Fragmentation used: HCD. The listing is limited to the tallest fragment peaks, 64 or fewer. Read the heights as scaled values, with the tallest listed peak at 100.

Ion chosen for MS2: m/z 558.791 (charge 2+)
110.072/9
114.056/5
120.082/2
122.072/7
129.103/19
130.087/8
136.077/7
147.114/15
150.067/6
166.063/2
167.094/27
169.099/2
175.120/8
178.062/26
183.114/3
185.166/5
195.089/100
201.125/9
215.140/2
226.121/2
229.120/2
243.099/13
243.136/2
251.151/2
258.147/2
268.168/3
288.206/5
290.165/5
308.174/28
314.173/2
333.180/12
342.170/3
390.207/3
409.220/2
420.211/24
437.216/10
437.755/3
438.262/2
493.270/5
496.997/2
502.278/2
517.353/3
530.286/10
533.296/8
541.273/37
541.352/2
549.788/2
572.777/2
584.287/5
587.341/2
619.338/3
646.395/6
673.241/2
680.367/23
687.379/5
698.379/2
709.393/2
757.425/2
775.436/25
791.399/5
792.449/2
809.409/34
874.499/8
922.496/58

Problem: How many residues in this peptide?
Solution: 10 residues.

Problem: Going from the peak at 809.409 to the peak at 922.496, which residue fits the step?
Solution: Between the peaks lies a gap of 113.087, matching leucine or isoleucine (L/I), for which the residue mass is 113.084.

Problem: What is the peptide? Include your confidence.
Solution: GHLEFLSGEK
ID confidence: 0.99
Alternatives: none in contention

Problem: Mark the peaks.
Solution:
immonium H	110.072
immonium F	120.082
y1-18	129.103
y1-17	130.087
y1	147.114
a2	167.094
internal-LS-18	183.114
b2	195.089
internal-LS	201.125
internal-LE-28	215.140
internal-LE	243.136
internal-HL	251.151
y2-18	258.147
b3-18	290.165
b3	308.174
y3	333.180
internal-LEF	390.207
a4	409.220
y4	420.211
b4	437.216
y9(2+)	530.286
y5	533.296
precursor-18(2+)	549.788
b5	584.287
y6	680.367
y7-18	791.399
y7	809.409
y8	922.496

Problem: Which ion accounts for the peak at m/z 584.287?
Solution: Ion: b5. m/z: 584.287. Corresponds to the first 5 residues (GHLEF), charge 1+.

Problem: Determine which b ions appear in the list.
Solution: b2, b3, b4 and b5.

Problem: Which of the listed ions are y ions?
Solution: y1, y3, y4, y5, y6, y7, y8 and y9.

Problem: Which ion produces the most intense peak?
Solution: Peak m/z 195.089 -> b2: the first 2 residues (GH), charge 1+.